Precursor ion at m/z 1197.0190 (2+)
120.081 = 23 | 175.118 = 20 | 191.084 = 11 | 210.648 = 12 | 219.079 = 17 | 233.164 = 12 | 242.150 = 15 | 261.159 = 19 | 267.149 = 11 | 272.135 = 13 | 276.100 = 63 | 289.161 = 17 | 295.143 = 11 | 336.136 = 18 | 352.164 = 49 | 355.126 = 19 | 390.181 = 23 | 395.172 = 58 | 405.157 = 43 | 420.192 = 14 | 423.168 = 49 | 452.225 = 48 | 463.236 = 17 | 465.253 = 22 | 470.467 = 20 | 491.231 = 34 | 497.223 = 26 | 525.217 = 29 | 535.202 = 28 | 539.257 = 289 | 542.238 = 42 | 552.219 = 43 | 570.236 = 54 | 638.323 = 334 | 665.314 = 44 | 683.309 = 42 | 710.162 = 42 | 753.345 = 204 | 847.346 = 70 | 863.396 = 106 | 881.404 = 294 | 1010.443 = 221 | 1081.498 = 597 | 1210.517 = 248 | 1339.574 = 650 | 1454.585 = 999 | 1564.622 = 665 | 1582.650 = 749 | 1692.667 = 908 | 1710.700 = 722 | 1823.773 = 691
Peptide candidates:
1. SMGFFLQQDEEAEQDVSYNR (99%)
Calculated mass: 2392.0278 Da | Precursor error: -1.8 ppm | Cleavages seen: 18 of 19 | Source protein: Clp R domain-containing protein (PPAR00522_LOCUS14104, A0A7S0V3A7) | Order not shown by the fragments: S1-M2
Identified fragments: 175.118 (y1), 289.161 (y2), 452.225 (y3), 539.257 (y4), 638.323 (y5), 753.345 (y6), 881.404 (y7), 1010.443 (y8), 1081.498 (y9), 1210.517 (y10), 1339.574 (y11), 1454.585 (y12), 1582.650 (y13), 1710.700 (y14), 1823.773 (y15), 219.079 (b2), 276.100 (b3), 423.168 (b4), 570.236 (b5), 683.309 (b6), 272.135 (y2-NH3), 863.396 (y7-H2O), 1564.622 (y13-H2O), 847.346 (y14-NH3²⁺), 405.157 (b4-H2O), 552.219 (b5-H2O), 665.314 (b6-H2O), 191.084 (a2), 395.172 (a4), 542.238 (a5), 233.164 (int FL-CO), 242.150 (int LQ), 261.159 (int FL), 267.149 (int FF-CO), 295.143 (int FF), 336.136 (int MGF), 352.164 (int GFF), 120.081 (immonium F)

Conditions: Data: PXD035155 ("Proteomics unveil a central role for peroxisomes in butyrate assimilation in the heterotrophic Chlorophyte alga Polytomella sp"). Species sampled: Polytomella sp. SAG 198.80. Sample conditions: strain: SAG 198.80; material: cells; medium: HBP medium with butyrate (1 gC/L); time: exponential growth phase. The digesting enzyme was trypsin. The measurements were made on Q Exactive HF.